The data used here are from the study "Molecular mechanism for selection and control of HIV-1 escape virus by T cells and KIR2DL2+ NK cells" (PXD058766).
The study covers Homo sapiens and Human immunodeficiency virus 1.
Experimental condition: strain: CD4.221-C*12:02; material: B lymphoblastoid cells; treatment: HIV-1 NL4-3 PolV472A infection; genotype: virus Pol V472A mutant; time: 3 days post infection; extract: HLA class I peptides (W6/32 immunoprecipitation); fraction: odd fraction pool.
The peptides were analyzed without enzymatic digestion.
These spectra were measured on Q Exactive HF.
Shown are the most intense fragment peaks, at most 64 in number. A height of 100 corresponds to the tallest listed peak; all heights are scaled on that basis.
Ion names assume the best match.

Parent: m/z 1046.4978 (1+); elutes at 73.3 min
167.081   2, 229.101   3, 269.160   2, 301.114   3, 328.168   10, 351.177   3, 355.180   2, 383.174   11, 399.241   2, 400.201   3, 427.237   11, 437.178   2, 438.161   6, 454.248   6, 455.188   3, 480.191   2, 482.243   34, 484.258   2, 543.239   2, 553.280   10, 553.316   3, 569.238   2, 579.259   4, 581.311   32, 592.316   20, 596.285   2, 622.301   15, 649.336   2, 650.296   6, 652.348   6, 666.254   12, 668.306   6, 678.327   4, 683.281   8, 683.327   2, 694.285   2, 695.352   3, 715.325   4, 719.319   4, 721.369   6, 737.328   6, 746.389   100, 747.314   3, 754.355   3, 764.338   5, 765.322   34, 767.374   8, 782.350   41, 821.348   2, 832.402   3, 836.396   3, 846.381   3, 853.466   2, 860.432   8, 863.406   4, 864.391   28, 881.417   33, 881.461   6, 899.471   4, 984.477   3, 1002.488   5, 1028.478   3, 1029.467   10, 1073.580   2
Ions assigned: 592.32 -> y5 | 649.34 -> y6 +G | 746.39 -> y7 +P | 860.43 -> y8 +N | 301.11 -> b3 +ADN | 455.19 -> b5 +PG | 683.28 -> b7 +PM | 782.35 -> b8 +V | 881.42 -> b9 +V | 437.18 -> b5-H2O | 438.16 -> b5-NH3 | 666.25 -> b7-NH3 | 764.34 -> b8-H2O | 765.32 -> b8-NH3 | 863.41 -> b9-H2O | 864.39 -> b9-NH3 | 754.36 -> a8 | 1028.48 -> p-H2O | 1029.47 -> p-NH3 | 229.10 -> internal PM | 328.17 -> internal PMV | 383.17 -> internal PGPM | 427.24 -> internal PMVV | 482.24 -> internal PGPMV | 581.31 -> internal PGPMVV
Match: ADNPGPMVVF (99%)
Formula: C47H71N11O14S; Mass error: +0.2 ppm; Cleavages seen: 7 of 9; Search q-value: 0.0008; Protein: Integrator complex subunit 11 (INTS11, Q5TA45); Residues: 313-322; Order not shown by the fragments: A1-D2, P6-M7